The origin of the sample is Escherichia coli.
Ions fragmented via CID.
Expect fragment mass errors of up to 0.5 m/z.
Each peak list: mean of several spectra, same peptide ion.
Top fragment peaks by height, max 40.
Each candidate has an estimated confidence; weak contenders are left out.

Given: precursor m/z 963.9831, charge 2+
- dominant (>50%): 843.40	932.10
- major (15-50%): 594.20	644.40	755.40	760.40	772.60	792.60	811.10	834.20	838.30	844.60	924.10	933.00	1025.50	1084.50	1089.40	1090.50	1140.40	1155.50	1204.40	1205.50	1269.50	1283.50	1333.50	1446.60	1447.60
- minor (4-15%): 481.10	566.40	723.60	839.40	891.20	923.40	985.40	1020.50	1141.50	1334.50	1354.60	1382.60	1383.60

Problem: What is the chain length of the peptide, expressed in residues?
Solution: The peptide has 17 residues.

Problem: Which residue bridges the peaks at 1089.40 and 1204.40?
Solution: The step is 115.00; aspartate (D) has residue mass 115.03 and matches it.

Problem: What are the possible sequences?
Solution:
1. IETHLEDM[+15.9949]VAQANAQLK (0.99)

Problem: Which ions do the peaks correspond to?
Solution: 644.40 (y6+); 843.40 (y8+); 1089.40 (y10+); 1204.40 (y11+); 1333.50 (y12+); 1446.60 (y13+); 792.60 (y14++); 481.10 (b4+); 594.20 (b5+); 838.30 (b7+); 985.40 (b8+); 1084.50 (b9+); 1155.50 (b10+); 1283.50 (b11+); 1354.60 (b12+); 755.40 (y7-NH3+); 839.40 (b7+ iso1); 844.60 (y8+ iso1); 1090.50 (y10+ iso1); 1205.50 (y11+ iso1); 1334.50 (y12+ iso1); 1447.60 (y13+ iso1)

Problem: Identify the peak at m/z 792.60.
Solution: Assignment for m/z 792.60: y14++, i.e. the last 14 residues (HLEDMVAQANAQLK), charge 2+.

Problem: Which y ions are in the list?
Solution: y6, y8, y10, y11, y12, y13 and y14.